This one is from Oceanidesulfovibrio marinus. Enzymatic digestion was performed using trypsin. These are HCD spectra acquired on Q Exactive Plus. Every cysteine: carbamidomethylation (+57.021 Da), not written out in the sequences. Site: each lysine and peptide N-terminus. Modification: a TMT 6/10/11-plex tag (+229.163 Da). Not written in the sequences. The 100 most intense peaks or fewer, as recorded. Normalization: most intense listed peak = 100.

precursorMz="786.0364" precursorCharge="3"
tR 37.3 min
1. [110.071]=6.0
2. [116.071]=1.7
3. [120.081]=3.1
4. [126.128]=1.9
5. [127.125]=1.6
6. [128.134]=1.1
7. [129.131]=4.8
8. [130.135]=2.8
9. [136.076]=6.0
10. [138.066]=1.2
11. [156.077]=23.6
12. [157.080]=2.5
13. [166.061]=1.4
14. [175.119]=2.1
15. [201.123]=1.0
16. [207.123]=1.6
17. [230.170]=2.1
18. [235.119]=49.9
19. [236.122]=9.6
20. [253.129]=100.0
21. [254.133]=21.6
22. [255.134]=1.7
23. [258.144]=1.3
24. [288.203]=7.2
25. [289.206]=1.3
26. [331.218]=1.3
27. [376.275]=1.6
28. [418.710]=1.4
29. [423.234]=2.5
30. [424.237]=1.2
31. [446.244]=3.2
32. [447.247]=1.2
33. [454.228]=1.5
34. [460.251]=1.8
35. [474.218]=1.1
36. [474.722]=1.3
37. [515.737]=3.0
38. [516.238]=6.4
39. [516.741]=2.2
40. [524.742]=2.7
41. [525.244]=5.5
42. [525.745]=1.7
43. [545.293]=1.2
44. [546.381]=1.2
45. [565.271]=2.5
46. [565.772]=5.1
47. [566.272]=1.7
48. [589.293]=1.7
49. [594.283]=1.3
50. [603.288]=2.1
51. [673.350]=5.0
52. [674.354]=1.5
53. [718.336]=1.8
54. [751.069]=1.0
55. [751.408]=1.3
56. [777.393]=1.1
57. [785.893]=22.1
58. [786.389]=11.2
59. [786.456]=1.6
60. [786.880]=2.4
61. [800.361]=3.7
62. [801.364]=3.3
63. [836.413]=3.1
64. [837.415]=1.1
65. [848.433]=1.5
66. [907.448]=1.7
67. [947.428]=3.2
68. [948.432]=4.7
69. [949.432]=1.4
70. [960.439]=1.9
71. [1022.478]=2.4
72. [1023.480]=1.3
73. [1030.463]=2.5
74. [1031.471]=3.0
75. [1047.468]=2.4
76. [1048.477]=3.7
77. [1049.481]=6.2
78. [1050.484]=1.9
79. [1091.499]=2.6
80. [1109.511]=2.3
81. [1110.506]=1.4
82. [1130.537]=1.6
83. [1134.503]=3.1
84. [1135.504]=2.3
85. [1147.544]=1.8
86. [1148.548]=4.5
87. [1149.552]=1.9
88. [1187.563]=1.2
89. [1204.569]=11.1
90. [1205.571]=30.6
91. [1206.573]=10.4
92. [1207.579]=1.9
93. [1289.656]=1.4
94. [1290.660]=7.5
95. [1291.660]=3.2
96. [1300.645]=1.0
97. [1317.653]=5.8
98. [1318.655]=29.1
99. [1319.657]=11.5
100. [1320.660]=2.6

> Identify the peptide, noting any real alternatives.
WEQYADSLSSNQEEGDLR
Confidence in the match: confident

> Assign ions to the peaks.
{"126.128": "reporter ion", "127.125": "reporter ion", "128.134": "reporter ion", "129.131": "reporter ion", "130.135": "reporter ion", "136.076": "imm(Y)", "175.119": "y1", "230.170": "tag ion", "288.203": "y2", "289.206": "y2 isotope", "460.251": "y4", "545.293": "b2", "589.293": "y5", "673.350": "b3", "674.354": "b3 isotope", "718.336": "y6", "836.413": "b4", "837.415": "b4 isotope", "907.448": "b5", "960.439": "y8", "1022.478": "b6", "1023.480": "b6 isotope", "1047.468": "y9", "1091.499": "b7-H2O", "1109.511": "b7", "1110.506": "b7 isotope", "1134.503": "y10", "1135.504": "y10 isotope", "1205.571": "b8-NH3", "1206.573": "b8-NH3 isotope", "1207.579": "b8-NH3 2nd isotope"}

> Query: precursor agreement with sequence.
Error in ppm: +2.4 (calculated m/z 786.0345).

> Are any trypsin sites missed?
No missed cleavages.

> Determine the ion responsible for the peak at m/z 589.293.
Ion: y5. m/z: 589.293. Corresponds to the last 5 residues (EGDLR), charge 1+.

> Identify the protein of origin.
Uncharacterized protein (DQK91_14595, A0A6P1ZHZ6), residues 93 to 110.